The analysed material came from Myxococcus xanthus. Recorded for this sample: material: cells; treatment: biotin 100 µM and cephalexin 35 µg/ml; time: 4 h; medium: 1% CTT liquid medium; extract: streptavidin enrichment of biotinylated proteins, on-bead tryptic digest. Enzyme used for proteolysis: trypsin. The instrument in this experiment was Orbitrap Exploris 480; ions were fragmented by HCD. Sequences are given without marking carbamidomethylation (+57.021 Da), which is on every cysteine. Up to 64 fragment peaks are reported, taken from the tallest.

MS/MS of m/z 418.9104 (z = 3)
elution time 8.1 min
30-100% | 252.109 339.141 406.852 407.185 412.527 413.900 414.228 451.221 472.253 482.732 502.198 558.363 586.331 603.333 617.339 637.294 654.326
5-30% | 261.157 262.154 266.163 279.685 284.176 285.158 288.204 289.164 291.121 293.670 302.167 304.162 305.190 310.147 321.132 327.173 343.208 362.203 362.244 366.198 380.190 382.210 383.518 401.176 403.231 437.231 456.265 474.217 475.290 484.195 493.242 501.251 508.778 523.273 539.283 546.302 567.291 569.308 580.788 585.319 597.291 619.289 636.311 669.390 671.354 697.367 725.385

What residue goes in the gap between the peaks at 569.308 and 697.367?
Peak-to-peak difference 128.059; matches glutamine (Q), residue mass 128.059.

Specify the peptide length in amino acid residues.
11 amino acid residues.

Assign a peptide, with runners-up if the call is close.
SRVEPQPVSKK - 99%

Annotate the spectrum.
  558.363 y5
  472.253 b4
  279.685 y5^2
  569.308 b5
  285.158 b5^2
  697.367 b6
  669.390 y6-NH3
  343.208 b3
  362.244 y3
  546.302 b10-NH3^2

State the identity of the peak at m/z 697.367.
Identity of m/z 697.367: b6 - the first 6 residues (SRVEPQ), charge 1+.